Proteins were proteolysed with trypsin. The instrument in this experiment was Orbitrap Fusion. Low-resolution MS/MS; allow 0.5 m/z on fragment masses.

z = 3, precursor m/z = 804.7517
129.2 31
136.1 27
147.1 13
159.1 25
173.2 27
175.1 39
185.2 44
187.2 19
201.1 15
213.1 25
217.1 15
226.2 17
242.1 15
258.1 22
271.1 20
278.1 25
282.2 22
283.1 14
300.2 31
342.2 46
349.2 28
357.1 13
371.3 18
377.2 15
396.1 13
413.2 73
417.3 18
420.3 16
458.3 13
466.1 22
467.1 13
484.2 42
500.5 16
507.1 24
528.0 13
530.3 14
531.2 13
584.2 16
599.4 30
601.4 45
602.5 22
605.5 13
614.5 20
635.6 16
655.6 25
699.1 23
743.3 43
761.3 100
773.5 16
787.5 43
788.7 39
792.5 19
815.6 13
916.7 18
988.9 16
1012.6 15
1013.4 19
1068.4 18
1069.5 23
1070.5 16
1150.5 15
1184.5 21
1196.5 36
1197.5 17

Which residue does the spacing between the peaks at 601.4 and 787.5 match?
The residue mass of tryptophan (W) is 186.1, which matches the gap of 186.1.

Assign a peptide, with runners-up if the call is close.
LKEAGIEVTDTADGPQWALIER
Certainty: firm, 99%

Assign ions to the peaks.
Imm-W 159.1 | y1+ 175.1 | b2+ 242.1 | b3+ 371.3 | y3+ 417.3 | y7++ 458.3 | y8++ 507.1 | y4+ 530.3 | y5+ 601.4 | y5+ isotope 602.5 | y6+ 787.5 | y8+ 1012.6 | y9+ 1069.5 | y9+ isotope 1070.5 | y21++ 1150.5 | y10+ 1184.5